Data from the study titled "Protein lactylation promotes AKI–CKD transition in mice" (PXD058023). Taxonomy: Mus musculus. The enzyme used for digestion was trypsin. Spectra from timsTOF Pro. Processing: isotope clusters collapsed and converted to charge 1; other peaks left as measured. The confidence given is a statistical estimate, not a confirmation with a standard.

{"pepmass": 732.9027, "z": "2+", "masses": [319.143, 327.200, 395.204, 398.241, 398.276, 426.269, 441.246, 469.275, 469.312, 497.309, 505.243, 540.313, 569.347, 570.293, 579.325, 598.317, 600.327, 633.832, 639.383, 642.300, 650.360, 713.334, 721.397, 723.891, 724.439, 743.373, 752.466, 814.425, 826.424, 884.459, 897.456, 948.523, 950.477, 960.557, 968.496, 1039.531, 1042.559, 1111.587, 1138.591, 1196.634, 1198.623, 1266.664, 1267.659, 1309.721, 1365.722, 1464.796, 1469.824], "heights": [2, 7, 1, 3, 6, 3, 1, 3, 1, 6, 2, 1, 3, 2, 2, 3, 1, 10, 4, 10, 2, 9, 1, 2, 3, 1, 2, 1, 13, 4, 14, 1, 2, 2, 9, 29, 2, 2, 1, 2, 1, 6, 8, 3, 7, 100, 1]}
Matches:
- VVAGVAAALAHK(cm)YH, 75%
Measured neutral mass: 1463.791 Da
Assigned peaks: {"319.143": "y2", "327.200": "b4", "395.204": "int. AHK(cm)", "398.276": "a5", "426.269": "b5", "469.312": "a6", "497.309": "b6", "505.243": "y3", "598.317": "y11(2+)", "633.832": "y12(2+)", "639.383": "b8", "642.300": "y4", "713.334": "y5", "723.891": "prec-18(2+)", "752.466": "b9", "826.424": "y6", "897.456": "y7", "960.557": "b11", "968.496": "y8", "1039.531": "y9", "1138.591": "y10", "1266.664": "y12", "1267.659": "y12 iso1", "1309.721": "b13", "1365.722": "y13", "1464.796": "prec"}